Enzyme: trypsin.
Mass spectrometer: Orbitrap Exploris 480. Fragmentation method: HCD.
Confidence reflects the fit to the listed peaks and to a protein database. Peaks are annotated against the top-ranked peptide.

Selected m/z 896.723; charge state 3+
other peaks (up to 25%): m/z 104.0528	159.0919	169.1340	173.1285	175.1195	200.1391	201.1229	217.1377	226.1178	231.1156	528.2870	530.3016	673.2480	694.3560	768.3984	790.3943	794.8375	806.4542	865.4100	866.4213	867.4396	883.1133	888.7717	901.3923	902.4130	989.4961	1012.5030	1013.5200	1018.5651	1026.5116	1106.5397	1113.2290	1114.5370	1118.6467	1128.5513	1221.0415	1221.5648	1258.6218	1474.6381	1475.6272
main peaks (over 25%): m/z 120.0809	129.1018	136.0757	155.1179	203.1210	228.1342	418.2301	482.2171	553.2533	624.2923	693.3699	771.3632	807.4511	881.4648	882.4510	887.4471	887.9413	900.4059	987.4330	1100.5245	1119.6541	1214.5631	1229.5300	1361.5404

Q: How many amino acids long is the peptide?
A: It has 23 residues.

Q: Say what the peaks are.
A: 175.12 y1 +R, 482.22 y3 +FC[Carbamidomethyl], 553.25 y4 +A, 624.29 y5 +A, 771.36 y6 +F, 900.41 y7 +E, 987.43 y8 +S, 1100.52 y9 +L, 1214.56 y10 +N, 1229.53 y21^2+, 231.12 b2 +VM, 1361.54 b12, 1474.64 b13 +I, 794.84 b14^2+ +N, 1221.04 y21-17^2+, 203.12 a2, 173.13 LS-28 internal, 200.14 IN-28 internal, 201.12 LS internal, 228.13 IN internal, 104.05 imm M, 120.08 imm F

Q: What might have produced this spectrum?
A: VMDDLDTDHDGFINLSEFAAFC[Carbamidomethyl]R (90%)